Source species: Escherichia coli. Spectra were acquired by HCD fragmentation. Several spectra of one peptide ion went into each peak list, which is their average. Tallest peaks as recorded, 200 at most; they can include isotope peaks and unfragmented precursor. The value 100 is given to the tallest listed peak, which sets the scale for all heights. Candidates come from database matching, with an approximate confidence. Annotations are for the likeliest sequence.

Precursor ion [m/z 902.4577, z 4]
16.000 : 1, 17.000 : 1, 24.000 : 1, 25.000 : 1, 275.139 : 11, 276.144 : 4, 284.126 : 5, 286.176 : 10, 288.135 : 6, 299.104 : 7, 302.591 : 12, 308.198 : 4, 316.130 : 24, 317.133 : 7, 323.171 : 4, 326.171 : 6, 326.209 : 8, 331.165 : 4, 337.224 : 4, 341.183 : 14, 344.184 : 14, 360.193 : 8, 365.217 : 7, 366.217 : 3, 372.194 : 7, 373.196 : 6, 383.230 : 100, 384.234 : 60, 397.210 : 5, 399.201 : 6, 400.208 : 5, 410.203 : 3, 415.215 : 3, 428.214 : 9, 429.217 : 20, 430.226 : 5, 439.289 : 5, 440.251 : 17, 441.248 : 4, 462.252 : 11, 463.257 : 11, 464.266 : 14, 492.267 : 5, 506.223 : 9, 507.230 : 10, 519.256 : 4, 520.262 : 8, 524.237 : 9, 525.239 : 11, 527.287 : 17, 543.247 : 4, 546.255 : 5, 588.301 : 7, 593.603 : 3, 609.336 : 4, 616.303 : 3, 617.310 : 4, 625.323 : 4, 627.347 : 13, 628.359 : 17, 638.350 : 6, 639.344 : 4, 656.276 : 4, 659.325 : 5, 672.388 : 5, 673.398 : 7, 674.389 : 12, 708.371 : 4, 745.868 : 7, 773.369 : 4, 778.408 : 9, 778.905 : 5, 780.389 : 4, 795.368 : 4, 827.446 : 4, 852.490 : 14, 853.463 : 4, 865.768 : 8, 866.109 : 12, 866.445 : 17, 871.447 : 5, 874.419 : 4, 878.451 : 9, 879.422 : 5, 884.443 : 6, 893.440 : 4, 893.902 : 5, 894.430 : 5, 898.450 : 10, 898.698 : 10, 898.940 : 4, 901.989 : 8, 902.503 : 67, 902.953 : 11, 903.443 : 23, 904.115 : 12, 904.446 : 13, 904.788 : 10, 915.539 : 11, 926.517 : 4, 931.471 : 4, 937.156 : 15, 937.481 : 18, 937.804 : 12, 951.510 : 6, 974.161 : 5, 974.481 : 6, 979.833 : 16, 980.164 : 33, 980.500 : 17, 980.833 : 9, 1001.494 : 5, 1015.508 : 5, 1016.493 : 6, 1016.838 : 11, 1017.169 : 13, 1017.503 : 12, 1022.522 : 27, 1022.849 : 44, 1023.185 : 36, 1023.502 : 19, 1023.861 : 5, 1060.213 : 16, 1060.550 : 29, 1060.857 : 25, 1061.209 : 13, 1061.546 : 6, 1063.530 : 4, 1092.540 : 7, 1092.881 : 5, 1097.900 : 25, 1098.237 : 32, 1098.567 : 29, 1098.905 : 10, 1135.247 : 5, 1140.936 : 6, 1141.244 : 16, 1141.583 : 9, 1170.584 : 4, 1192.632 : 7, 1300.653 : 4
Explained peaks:
672.388 → y5
778.408 → y12++
865.768 → y21+++
904.115 → y22+++ +D
937.156 → y23+++ +V
979.833 → y24+++ +Q
1022.522 → y25+++ +Q
1060.213 → y26+++ +L
1097.900 → y27+++ +L
1140.936 → y28+++ +E
316.130 → b2 +WE
429.217 → b3 +L
915.539 → y7-NH3
639.344 → y10-H2O++
1016.493 → y16-NH3++
780.389 → b6-H2O
288.135 → a2
384.234 → internal-NLR
317.133 → b2 isotope
430.226 → b3 isotope
778.905 → y12++ isotope
866.109 → y21+++ isotope
866.445 → y21+++ 2nd isotope
904.446 → y22+++ isotope
904.788 → y22+++ 2nd isotope
937.481 → y23+++ isotope
937.804 → y23+++ 2nd isotope
980.164 → y24+++ isotope
980.500 → y24+++ 2nd isotope
980.833 → y24+++ 3rd isotope
1022.849 → y25+++ isotope
1023.185 → y25+++ 2nd isotope
1060.550 → y26+++ isotope
1098.237 → y27+++ isotope
1098.567 → y27+++ 2nd isotope
1098.905 → y27+++ 3rd isotope
Sequence: WELLQQVDTSTRTHNLEPYFESFINNLRR [0.90]
Monoisotopic mass: 3605.8015 Da | Matched intensity: 40% | Bonds covered: 10 of 28 | Residues whose order the peaks leave open: T9-E17, P18-I24, N25-R29